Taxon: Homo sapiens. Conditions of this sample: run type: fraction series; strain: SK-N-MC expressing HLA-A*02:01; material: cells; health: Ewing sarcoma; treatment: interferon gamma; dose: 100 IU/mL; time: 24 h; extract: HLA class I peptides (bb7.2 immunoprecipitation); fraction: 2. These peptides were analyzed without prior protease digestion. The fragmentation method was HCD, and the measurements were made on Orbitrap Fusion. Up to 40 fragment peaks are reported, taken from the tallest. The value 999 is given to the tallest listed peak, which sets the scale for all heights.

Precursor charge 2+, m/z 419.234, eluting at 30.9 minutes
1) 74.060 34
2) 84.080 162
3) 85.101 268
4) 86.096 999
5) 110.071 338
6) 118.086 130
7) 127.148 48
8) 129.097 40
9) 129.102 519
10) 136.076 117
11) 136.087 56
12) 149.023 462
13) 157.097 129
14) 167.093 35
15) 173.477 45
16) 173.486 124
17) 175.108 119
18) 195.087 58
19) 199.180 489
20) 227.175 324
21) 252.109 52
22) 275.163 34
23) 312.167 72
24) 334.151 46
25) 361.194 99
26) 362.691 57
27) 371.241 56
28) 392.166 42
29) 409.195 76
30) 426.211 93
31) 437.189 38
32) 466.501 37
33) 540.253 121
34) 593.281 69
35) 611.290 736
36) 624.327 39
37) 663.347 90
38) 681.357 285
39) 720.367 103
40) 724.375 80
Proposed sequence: LLANGGHGV (99%)
Modified residues: none | Chemical formula: C36H60N12O11 | Monoisotopic mass: 836.4505 Da | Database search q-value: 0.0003 | Protein: Microtubule-associated protein 4 (MAP4, P27816) | Residues: 83-91 | Species: Homo sapiens
Identified fragments:
m/z 118.086: y1
m/z 175.108: y2
m/z 312.167: y3
m/z 426.211: y5
m/z 540.253: y6
m/z 611.290: y7
m/z 724.375: y8
m/z 362.691: y8(2+)
m/z 227.175: b2
m/z 157.097: y2-18
m/z 199.180: a2
m/z 167.093: internal GH-28
m/z 195.087: internal GH
m/z 252.109: internal GGH
m/z 86.096: imm L/I
m/z 110.071: imm H